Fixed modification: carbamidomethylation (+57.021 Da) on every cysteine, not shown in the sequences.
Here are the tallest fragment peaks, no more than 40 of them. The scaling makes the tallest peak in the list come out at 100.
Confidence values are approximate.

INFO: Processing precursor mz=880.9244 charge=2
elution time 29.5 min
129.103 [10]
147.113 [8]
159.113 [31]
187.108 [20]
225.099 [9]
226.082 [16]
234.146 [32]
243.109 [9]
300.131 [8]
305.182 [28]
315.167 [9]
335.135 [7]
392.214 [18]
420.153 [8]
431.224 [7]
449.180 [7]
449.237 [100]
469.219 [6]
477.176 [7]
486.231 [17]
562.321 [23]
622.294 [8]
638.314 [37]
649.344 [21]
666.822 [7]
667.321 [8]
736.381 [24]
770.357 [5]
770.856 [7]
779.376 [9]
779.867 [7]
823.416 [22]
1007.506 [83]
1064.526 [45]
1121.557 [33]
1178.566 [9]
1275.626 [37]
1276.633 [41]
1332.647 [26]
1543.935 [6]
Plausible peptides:
  SVQNGPGGGPSSSSIGSASK, probability 0.99
Mods: none
Calculated monoisotopic mass: 1759.8337 Da
Precursor error: +0.3 ppm
Bond coverage: 16 of 19
From protein: THO complex subunit 2 (THOC2, Q8NI27)
Protein positions: 1199-1218
Species: Homo sapiens
Observed mass: 1759.834 Da
Ions assigned: 129.10 is y1-H2O | 147.11 is y1 | 159.11 is a2 | 187.11 is b2 | 234.15 is y2 | 243.11 is int(QN) | 300.13 is int(QNG) | 305.18 is y3 | 315.17 is b3 | 392.21 is y4 | 431.22 is y5-H2O | 449.24 is y5 | 486.23 is b5 | 562.32 is y6 | 622.29 is b7-H2O | 638.31 is y15^2 | 666.82 is y16^2 | 667.32 is y16^2 13C | 736.38 is y8 | 823.42 is y9 | 1007.51 is y11 | 1064.53 is y12 | 1121.56 is y13 | 1178.57 is y14 | 1275.63 is y15 | 1276.63 is y15 13C | 1332.65 is y16

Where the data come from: Sample source (organism): Homo sapiens. Tandem mass spectra were obtained by HCD.